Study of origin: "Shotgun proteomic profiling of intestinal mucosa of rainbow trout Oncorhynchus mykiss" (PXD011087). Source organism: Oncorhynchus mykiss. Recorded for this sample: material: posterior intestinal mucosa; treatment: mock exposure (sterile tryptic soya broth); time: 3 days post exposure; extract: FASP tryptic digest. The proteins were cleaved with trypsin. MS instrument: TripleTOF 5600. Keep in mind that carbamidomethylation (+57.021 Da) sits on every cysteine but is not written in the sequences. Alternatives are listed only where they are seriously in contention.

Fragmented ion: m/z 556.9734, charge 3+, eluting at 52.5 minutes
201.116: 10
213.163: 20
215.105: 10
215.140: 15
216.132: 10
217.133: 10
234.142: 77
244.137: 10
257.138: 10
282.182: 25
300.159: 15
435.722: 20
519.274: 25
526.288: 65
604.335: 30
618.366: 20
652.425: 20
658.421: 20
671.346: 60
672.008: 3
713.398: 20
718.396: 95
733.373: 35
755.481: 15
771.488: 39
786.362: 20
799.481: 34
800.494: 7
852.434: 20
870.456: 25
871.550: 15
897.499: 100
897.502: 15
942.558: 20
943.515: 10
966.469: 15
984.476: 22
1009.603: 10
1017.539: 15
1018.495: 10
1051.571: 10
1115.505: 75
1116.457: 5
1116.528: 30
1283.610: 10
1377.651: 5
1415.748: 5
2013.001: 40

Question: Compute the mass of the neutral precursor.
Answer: The neutral mass is 1667.898 Da, from (m/z − 1.00728) × 3.

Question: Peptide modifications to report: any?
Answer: Nope.

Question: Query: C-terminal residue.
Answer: The residue is lysine (K).

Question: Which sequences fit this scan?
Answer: RPAILTFHDVGLDSK - almost certain, 99%

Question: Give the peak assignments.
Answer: [(718.396, "b13^2+"), (234.142, "y2"), (526.288, "b9^2+"), (771.488, "a7"), (733.373, "y7"), (799.481, "b7"), (604.335, "b11^2+"), (282.182, "internal-PAI"), (519.274, "y5"), (652.425, "b6"), (435.722, "y8^2+"), (852.434, "y8-H2O"), (216.132, "y2-H2O"), (1051.571, "b9"), (1415.748, "y13")]

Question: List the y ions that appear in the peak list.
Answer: y2, y5, y7, y8 and y13.

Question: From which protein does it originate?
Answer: Protein NDRG2 (LOC110500835, A0A8K9X212), residues 62 to 76; the same sequence is also encoded elsewhere (other genes: 1).